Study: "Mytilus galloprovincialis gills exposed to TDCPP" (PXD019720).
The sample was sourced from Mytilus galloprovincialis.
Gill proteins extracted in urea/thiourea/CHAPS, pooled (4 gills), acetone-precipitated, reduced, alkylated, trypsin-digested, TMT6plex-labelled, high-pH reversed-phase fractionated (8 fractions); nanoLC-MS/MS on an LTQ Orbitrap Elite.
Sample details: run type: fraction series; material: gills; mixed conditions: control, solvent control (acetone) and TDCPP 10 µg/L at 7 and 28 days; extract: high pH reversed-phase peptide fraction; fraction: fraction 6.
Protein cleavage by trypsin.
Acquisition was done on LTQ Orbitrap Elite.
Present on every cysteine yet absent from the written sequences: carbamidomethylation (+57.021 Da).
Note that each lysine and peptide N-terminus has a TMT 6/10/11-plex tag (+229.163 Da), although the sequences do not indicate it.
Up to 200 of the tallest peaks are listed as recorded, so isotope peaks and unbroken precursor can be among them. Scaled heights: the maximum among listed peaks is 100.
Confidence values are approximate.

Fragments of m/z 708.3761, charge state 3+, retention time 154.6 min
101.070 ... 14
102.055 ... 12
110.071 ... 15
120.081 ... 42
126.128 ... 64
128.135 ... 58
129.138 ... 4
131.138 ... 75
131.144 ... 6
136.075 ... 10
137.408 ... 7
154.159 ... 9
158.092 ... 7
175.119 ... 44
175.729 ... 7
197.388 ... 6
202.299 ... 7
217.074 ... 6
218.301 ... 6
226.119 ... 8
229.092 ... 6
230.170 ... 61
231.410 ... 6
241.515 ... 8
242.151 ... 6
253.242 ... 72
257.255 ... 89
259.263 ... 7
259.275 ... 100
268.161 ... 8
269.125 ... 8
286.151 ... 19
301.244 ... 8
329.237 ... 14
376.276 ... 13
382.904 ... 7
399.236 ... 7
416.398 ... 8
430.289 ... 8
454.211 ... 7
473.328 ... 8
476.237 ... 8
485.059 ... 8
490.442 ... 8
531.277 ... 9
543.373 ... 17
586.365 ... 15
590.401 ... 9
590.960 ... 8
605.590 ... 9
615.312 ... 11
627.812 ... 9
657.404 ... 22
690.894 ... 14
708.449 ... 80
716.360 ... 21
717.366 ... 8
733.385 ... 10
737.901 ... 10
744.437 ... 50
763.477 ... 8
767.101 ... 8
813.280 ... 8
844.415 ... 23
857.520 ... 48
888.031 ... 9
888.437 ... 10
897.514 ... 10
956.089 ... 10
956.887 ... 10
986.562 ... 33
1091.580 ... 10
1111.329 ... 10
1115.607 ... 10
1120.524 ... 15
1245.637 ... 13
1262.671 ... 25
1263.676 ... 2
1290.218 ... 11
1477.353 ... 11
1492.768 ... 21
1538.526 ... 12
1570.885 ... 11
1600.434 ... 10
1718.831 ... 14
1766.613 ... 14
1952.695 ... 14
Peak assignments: 175.12 (y1 +R), 586.37 (y5), 657.40 (y6 +A), 744.44 (y7 +S), 857.52 (y8 +L), 986.56 (y9 +E), 1115.61 (y10 +E), 1262.67 (y11 +F), 476.24 (b2 +MD), 733.39 (b4 +RT), 158.09 (y1-NH3), 286.15 (y2-NH3), 399.24 (y3-NH3), 1245.64 (y11-NH3), 615.31 (b3-NH3), 716.36 (b4-NH3), 844.42 (b5-NH3), 1120.52 (b7-NH3), 242.15 (int AGL), 101.07 (imm Q), 102.06 (imm E), 120.08 (imm F), 230.17 (cleaved tag), 126.13 (tag reporter), 128.14 (tag reporter), 129.14 (tag reporter), 131.14 (tag reporter), 131.14 (tag reporter), 717.37 (b4-NH3 13C), 1263.68 (y11 13C)
Interpretation: MDRTQFEELSAGLLQR
Confidence: confident, 99%
Chemical formula: C88[13C]4H152N25[15N]O29S | Theoretical neutral mass: 2122.1044 Da | Share of listed intensity explained: 46% | Bond coverage: 10 of 15